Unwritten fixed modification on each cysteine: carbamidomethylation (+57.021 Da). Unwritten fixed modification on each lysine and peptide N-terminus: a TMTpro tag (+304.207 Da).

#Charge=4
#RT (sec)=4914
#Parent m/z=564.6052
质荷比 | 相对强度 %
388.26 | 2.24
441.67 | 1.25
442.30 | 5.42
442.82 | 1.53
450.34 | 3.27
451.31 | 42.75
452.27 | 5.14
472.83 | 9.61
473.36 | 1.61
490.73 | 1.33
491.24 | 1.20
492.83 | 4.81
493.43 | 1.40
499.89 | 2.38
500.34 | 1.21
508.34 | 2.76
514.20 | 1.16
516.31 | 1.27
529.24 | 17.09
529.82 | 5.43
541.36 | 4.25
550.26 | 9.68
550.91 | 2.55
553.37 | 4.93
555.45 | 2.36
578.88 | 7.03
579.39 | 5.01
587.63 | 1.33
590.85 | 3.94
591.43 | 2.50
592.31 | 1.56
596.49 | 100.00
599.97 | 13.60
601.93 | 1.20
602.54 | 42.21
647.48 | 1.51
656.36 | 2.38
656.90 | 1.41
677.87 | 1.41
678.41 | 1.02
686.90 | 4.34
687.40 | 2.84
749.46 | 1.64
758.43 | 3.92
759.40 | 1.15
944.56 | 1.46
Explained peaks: y(1) = 451.31, y(2)^2 = 442.30, y(3)^2 = 492.83, y(4)^2 = 550.26, y(5)^2 = 599.97, y(6)^2 = 656.36, b(5) = 758.43, b(6)^2 = 472.83, b(7)^2 = 529.24, b(8)^2 = 578.88, b(10)^2 = 686.90, y(1) 13C = 452.27, b(5) 13C = 759.40
Best match: VPSAVWIVDTKK, confident
Modified residues: only the fixed ones; Formula: C87[13C]21H178N18[15N]6O26; Calculated monoisotopic mass: 2254.3871 Da; Mass error: +2.0 ppm; Explained intensity: 38%; Protein match: Small ribosomal subunit protein uS2 (rpsB, A0A291QG86); Location: 158-169; Species: Streptomyces formicae; Stretches of unproven order: V1-V5

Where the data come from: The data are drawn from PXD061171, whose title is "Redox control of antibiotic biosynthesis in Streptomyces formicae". The sample is from Streptomyces formicae. Experimental condition: material: whole-cell biomass; medium: SFM agar; time: 5 days growth. The digestion used trypsin. Acquisition details: instrument Orbitrap Eclipse, fragmentation CID. MS2 resolution: low (0.5 m/z tolerance).